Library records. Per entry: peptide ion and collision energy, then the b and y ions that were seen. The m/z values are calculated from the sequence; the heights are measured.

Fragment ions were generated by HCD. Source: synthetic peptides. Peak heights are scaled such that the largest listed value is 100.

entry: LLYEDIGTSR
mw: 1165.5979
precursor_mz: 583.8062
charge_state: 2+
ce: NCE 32
mz_array: [175.119, 227.175, 262.151, 363.199, 390.239, 420.220, 470.722, 533.304, 648.331, 777.374, 940.437, 1053.521]
intensity_array: [2, 23, 2, 2, 2, 19, 3, 27, 33, 39, 100, 11]
annotation: ["y1", "b2", "y2", "y3", "b3", "y4", "y8++", "y5", "y6", "y7", "y8", "y9"]

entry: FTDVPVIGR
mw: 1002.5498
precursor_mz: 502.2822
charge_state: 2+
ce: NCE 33
mz_array: [175.119, 232.140, 249.123, 271.176, 345.224, 364.150, 444.293, 463.219, 541.346, 640.414, 755.441, 856.489]
intensity_array: [3, 3, 10, 5, 3, 29, 4, 1, 100, 17, 36, 11]
annotation: ["y1", "y2", "b2", "y5++", "y3", "b3", "y4", "b4", "y5", "y6", "y7", "y8"]

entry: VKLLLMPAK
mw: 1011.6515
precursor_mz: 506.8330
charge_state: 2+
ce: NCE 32
mz_array: [147.113, 218.150, 228.171, 315.203, 341.255, 446.243, 454.339, 457.299, 559.327, 567.423, 672.411, 698.463, 785.495, 913.590]
intensity_array: [25, 5, 31, 100, 15, 26, 3, 34, 20, 2, 39, 3, 88, 5]
annotation: ["y1", "y2", "b2", "y3", "b3", "y4", "b4", "y8++", "y5", "b5", "y6", "b6", "y7", "y8"]

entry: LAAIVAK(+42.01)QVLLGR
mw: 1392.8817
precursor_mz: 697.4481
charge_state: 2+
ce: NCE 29
mz_array: [175.119, 185.128, 232.140, 256.166, 345.224, 355.234, 369.250, 428.274, 458.309, 463.793, 468.318, 513.327, 525.340, 539.355, 557.377, 569.869, 605.388, 610.392, 685.436, 709.461, 837.519, 855.541, 926.578, 936.588, 1025.647, 1049.672, 1138.731, 1209.768, 1280.805]
intensity_array: [3, 25, 29, 59, 21, 20, 21, 2, 20, 3, 9, 8, 2, 5, 13, 6, 1, 1, 28, 5, 5, 36, 97, 9, 100, 5, 13, 12, 3]
annotation: ["y1", "b2", "y2", "b3", "y3", "b7++", "b4", "y7++", "y4", "y8++", "b5", "y9++", "b10++", "b6", "y5", "y10++", "y11++", "b12++", "y6", "b7", "b8", "y7", "y8", "b9", "y9", "b10", "y10", "y11", "y12"]

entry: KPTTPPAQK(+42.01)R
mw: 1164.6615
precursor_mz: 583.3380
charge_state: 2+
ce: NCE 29
mz_array: [175.119, 226.155, 321.190, 327.203, 369.716, 411.229, 420.240, 428.250, 519.291, 544.320, 641.373, 738.426, 821.452, 839.473, 940.521, 1037.574]
intensity_array: [3, 34, 1, 9, 23, 9, 5, 24, 35, 2, 12, 100, 2, 23, 38, 39]
annotation: ["y1", "b2", "y5++", "b3", "y6++", "b8++", "y7++", "b4", "y9++", "y4", "y5", "y6", "b8", "y7", "y8", "y9"]